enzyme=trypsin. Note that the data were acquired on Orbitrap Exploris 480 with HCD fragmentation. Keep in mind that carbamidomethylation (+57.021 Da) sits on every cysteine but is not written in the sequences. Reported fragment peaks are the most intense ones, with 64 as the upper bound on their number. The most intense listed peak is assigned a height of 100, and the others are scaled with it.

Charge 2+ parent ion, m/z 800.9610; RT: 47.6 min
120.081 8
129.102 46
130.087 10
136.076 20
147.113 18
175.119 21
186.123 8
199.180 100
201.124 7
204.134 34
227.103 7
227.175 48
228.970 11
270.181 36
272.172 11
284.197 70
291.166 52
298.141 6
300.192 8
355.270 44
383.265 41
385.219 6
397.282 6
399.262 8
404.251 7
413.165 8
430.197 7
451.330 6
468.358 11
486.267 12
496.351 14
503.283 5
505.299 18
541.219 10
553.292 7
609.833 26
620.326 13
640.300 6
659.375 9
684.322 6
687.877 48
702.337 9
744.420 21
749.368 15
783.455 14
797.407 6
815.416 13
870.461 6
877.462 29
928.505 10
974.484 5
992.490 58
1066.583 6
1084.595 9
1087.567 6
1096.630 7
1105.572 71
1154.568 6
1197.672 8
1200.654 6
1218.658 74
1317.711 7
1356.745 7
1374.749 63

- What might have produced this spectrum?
  LIGVLLN(+0.98)KEDTISGK
P(correct): 99%
Next best: none in contention

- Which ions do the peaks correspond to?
  m/z 129.102: y1-H2O
m/z 130.087: y1-NH3
m/z 147.113: y1
m/z 186.123: y2-H2O
m/z 199.180: a2
m/z 201.124: int IS
m/z 204.134: y2
m/z 227.175: b2
m/z 270.181: int IGV
m/z 284.197: b3
m/z 291.166: y3
m/z 355.270: a4
m/z 383.265: b4
m/z 404.251: y4
m/z 468.358: a5
m/z 496.351: b5
m/z 505.299: y5
m/z 553.292: y10²⁺
m/z 609.833: y11²⁺
m/z 620.326: y6
m/z 687.877: y13²⁺
m/z 744.420: y14²⁺
m/z 749.368: y7
m/z 877.462: y8
m/z 974.484: y9-H2O
m/z 992.490: y9
m/z 1087.567: y10-H2O
m/z 1096.630: b10
m/z 1105.572: y10
m/z 1197.672: b11
m/z 1200.654: y11-H2O
m/z 1218.658: y11
m/z 1356.745: y13-H2O
m/z 1374.749: y13

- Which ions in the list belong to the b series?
  b2, b3, b4, b5, b10 and b11.

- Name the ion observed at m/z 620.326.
  mz=620.326; ion=y6; description=the last 6 residues (DTISGK), charge 1+

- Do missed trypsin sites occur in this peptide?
  1, on the C-terminal side of K8.